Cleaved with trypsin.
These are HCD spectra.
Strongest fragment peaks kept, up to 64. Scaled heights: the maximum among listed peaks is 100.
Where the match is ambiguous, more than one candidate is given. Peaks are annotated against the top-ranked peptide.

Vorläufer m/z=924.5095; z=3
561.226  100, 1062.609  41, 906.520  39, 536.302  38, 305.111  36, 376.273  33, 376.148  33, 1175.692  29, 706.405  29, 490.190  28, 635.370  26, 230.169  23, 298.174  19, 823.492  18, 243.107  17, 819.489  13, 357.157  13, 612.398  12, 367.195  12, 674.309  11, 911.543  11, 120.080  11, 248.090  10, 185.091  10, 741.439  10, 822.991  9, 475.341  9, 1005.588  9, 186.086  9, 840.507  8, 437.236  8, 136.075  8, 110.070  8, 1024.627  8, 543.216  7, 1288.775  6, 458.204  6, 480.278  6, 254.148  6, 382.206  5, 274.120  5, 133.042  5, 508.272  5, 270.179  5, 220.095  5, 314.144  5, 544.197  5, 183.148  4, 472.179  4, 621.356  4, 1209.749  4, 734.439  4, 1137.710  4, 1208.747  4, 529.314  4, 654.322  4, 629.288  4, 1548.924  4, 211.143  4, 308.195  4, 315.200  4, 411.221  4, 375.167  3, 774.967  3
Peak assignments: 376.273 y1 +K[TMT6plex] | 475.341 y2 +V | 612.398 y3 +H | 741.439 y4 +E | 840.507 y5 +V | 911.543 y6 +A | 1024.627 y7 +L | 1137.710 y8 +L | 1208.747 y9 +A | 822.991 y13^2 | 185.091 b2 +[Acetyl]-AA | 298.174 b3 +L | 458.204 b4 +C[Carbamidomethyl] | 654.322 b6-H2O | 270.179 a3 | 243.107 internal NAG | 308.195 internal PPL | 357.157 internal C[Carbamidomethyl]LT-H2O | 375.167 internal C[Carbamidomethyl]LT | 411.221 internal PLEA | 437.236 internal PPLE | 508.272 internal PPLEA | 621.356 internal PPLEAL | 110.070 immonium H | 133.042 immonium C(cam) | 230.169 cleaved tag | 823.492 y13^2+i | 1209.749 y9+i
Best candidate: [Acetyl]-AALC[Carbamidomethyl]LTVNAGNPPLEALLAVEHVK[TMT6plex]
Match confidence: very strong
Runners-up: none
Modifications: acetylation on the N-terminus, carbamidomethylation on C4 and a TMT 6/10/11-plex tag on K24; Error: -6.8 ppm; Matched intensity: 32%; Bonds covered: 13 of 23